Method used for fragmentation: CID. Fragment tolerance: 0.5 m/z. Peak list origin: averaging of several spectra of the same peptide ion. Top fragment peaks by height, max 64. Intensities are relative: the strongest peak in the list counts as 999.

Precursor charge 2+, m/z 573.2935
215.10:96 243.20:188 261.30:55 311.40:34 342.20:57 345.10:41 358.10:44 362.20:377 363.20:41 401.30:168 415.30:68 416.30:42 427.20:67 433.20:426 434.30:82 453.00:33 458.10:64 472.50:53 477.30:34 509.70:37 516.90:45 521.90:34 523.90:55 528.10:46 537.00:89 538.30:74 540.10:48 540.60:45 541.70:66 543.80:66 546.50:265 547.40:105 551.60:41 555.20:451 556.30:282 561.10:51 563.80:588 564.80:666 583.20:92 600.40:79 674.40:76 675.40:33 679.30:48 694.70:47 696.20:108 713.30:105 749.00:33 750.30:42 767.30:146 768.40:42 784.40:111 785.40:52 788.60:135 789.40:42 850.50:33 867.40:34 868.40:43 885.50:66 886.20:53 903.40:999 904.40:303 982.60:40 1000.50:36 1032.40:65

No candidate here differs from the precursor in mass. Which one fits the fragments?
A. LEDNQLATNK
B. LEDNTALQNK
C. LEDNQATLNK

A; LEDNQLATNK.

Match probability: 99%
Explained peaks: 215.10 a(2)+, 243.20 b(2)+, 261.30 y(2)+, 345.10 y(3)-NH3+, 358.10 b(3)+, 362.20 y(3)+, 363.20 y(3)+ iso1, 415.30 y(4)-H2O+, 433.20 y(4)+, 434.30 y(4)+ iso1, 546.50 y(5)+, 547.40 y(5)+ iso1, 563.80 prec-H2O++, 583.20 b(5)-NH3+, 600.40 b(5)+, 674.40 y(6)+, 675.40 y(6)+ iso1, 696.20 b(6)-NH3+, 713.30 b(6)+, 767.30 b(7)-NH3+, 768.40 b(7)-NH3+ iso1, 784.40 b(7)+, 785.40 b(7)+ iso1, 788.60 y(7)+, 789.40 y(7)+ iso1, 867.40 b(8)-H2O+, 868.40 b(8)-NH3+, 903.40 y(8)+, 904.40 y(8)+ iso1, 982.60 b(9)-NH3+, 1032.40 y(9)+